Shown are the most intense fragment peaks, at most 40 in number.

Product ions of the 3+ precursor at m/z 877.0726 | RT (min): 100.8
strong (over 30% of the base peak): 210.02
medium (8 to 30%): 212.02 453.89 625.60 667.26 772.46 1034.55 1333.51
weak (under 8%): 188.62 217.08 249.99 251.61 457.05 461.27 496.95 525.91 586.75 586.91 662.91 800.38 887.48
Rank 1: AGGGREGTNSSEDDYVFDPTLSVQK
Match confidence: about even
Neutral mass: 2628.196 Da
Interpreted peaks: 667.26 [b14^2]; 1034.55 [y9]; 772.46 [y7]; 1333.51 [b14]; 461.27 [y4]; 887.48 [y8]

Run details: Species listed for the study: Leishmania tarentolae and Trypanosoma cruzi cruzi. The digestion used trypsin. Instrument for these spectra: Q Exactive.